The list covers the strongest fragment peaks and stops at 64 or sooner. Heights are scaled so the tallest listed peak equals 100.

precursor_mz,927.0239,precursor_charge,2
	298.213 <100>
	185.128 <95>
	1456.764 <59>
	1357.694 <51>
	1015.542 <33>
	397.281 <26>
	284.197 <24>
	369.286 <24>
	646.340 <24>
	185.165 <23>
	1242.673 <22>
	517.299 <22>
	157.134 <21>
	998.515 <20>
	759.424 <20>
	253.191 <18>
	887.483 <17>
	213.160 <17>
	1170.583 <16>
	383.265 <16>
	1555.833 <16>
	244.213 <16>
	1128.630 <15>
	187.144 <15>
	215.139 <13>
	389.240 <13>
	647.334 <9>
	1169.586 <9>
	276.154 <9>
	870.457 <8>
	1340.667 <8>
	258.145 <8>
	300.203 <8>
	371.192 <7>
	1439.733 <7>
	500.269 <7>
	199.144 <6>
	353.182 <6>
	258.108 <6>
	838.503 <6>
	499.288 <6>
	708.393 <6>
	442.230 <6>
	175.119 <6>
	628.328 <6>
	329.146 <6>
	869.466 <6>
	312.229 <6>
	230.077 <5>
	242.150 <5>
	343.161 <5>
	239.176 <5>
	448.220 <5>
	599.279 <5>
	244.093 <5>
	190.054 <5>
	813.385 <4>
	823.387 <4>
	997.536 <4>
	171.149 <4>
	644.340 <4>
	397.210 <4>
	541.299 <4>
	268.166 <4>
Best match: IALVVDNLQQLEQLEK (confidence 0.99)
Mods: none
Molecular formula: C82H141N21O27
Calculated mass: 1852.0306 Da
Cleavages seen: 13 of 15
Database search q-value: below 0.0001
Protein's organism: Entamoeba histolytica
Residues the ladder does not order: I1-A2, E15-K16
Ions assigned: 157.13 a2; 171.15 VV-28 internal; 185.13 b2; 185.17 LV-28 internal; 199.14 VV internal; 213.16 LV internal; 230.08 DN internal; 242.15 LQ internal; 258.11 EQ internal; 258.15 y2-18; 276.15 y2; 284.20 ALV internal; 298.21 b3; 312.23 LVV internal; 329.15 VDN internal; 343.16 DNL internal; 353.18 QLE-18 internal; 369.29 a4; 371.19 QLE internal; 383.27 ALVV internal; 389.24 y3; 397.28 b4; 442.23 VDNL internal; 499.29 y4-18; 500.27 y4-17; 517.30 y4; 628.33 y5-18; 646.34 y5; 708.39 b7-17; 759.42 y6; 838.50 b8; 869.47 y7-18; 870.46 y7-17; 887.48 y7; 997.54 y8-18; 998.52 y8-17; 1015.54 y8; 1128.63 y9; 1242.67 y10; 1340.67 y11-17; 1357.69 y11; 1439.73 y12-17; 1456.76 y12; 1555.83 y13

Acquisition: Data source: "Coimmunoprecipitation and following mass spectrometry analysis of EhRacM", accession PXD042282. Taxon: Entamoeba histolytica HM-1:IMSS. Conditions of this sample: strain: HM-1:IMSS; material: trophozoites; genotype: HA-EhRacM overexpression; treatment: DSP crosslinking; medium: BIS medium; extract: anti-HA co-immunoprecipitation eluate. Enzymatic digestion was performed using trypsin. MS instrument: Orbitrap Fusion Lumos.